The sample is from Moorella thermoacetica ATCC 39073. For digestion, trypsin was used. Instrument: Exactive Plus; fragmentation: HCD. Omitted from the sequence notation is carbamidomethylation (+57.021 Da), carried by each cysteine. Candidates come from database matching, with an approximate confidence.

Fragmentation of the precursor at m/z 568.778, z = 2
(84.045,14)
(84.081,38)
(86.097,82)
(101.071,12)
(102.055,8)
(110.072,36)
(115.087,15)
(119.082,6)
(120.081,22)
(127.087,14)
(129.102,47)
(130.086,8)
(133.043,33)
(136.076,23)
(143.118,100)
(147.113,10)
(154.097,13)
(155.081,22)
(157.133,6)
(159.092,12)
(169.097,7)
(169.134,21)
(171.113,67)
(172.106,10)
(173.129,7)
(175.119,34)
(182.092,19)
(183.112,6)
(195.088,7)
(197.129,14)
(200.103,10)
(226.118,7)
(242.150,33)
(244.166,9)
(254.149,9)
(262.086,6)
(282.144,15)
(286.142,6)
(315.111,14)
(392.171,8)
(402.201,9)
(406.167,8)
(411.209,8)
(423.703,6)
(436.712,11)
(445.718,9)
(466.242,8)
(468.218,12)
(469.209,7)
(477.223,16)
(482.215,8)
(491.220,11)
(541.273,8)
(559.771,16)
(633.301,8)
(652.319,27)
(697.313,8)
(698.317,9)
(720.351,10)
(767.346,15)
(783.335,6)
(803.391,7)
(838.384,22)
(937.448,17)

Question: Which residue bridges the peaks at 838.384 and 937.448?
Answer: A difference of 99.064 is observed; it matches valine (V), residue mass 99.068.

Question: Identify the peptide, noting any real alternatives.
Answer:
* QAVADWYQR (prob. 99%)

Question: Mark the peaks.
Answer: 175.12 y1, 466.24 y3, 652.32 y4, 767.35 y5, 838.38 y6, 937.45 y7, 200.10 b2, 182.09 b2-H2O, 282.14 b3-NH3, 101.07 a1, 172.11 a2, 559.77 precursor-H2O++, 242.15 internal AVA, 286.14 internal VAD, 84.05 imm Q-NH3, 136.08 imm Y, 159.09 imm W

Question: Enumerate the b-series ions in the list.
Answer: b2.

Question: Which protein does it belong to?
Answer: LL-diaminopimelate aminotransferase (dapL, Q2RK33), residues 75 to 83.